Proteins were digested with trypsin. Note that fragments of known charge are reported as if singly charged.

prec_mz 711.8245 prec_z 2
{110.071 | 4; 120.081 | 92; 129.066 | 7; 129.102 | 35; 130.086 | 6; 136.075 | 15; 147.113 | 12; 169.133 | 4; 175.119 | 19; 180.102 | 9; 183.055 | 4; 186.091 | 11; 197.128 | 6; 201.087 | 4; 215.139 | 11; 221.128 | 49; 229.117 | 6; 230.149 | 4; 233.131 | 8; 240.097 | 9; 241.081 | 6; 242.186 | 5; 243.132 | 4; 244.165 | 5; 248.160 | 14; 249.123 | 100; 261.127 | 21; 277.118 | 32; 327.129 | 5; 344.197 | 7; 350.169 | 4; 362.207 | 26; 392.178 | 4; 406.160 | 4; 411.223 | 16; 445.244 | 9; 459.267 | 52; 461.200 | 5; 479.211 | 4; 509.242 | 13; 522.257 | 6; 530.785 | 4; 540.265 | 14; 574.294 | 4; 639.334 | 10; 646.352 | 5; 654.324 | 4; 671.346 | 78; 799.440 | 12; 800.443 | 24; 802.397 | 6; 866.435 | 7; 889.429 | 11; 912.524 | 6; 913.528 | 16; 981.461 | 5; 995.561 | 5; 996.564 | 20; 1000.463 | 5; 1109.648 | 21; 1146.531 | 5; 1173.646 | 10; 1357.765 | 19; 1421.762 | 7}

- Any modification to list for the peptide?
  No modification to report.

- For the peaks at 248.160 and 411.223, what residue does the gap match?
  Delta = 163.063; match: tyrosine (Y) (residue mass 163.063).

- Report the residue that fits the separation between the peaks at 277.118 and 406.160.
  That is a gap of 129.042, so it matches glutamate (E) (residue mass 129.043).

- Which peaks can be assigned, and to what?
  147.11 -> y1, 248.16 -> y2, 411.22 -> y3, 540.27 -> y4, 639.33 -> y5, 802.40 -> y6, 889.43 -> y7, 509.24 -> y8++, 1146.53 -> y9, 277.12 -> b2, 406.16 -> b3, 129.10 -> y1-H2O, 130.09 -> y1-NH3, 230.15 -> y2-H2O, 522.26 -> y4-H2O, 1000.46 -> y8-NH3, 249.12 -> a2, 350.17 -> int(SYV), 392.18 -> int(YVE), 479.21 -> int(SYVE), 120.08 -> imm. F, 136.08 -> imm. Y

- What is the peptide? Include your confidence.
  FEEQSYVEYTK (confidence 0.99)

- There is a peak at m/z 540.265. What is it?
  You are looking at y4 at m/z 540.265, which corresponds to the last 4 residues (EYTK), charge 1+.

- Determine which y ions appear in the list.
  y1, y2, y3, y4, y5, y6, y7, y8 and y9.

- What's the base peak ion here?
  Peak m/z 249.123 -> a2: the first 2 residues (FE), charge 1+, minus CO.

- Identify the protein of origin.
  HEAT repeat-containing protein 1 (LOC118273315, A0A9R0DAE5, Spodoptera frugiperda), residues 1184 to 1194 (other genes whose proteins hold it: 2).